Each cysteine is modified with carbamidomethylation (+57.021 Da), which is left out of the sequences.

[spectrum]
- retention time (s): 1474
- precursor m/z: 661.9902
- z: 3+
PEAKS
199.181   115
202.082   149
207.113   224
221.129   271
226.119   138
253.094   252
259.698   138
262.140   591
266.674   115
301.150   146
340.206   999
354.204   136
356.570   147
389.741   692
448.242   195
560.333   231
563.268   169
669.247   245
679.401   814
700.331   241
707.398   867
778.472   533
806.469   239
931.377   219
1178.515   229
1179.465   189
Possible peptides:
#1 KRGFAFVTFDDHDSVDK (90%)
Formula: C89H130N24O28
Mass error: +0.1 ppm
Explained intensity: 48%
Backbone bonds with an ion: 7 of 16
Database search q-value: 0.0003
Measured neutral mass: 1982.949 Da
Peaks accounted for:
y_2: 262.140
b_6 2+: 354.204
y_4: 448.242
b_5: 560.333
y_5: 563.268
a_6: 679.401
y_6: 700.331
b_6: 707.398
a_7: 778.472
b_7: 806.469

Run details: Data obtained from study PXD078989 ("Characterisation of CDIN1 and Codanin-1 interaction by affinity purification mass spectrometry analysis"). The sample was taken from Homo sapiens. Conditions of this sample: strain: HUDEP-2. The protein sample was treated with trypsin for digestion. Acquired on Q Exactive with HCD.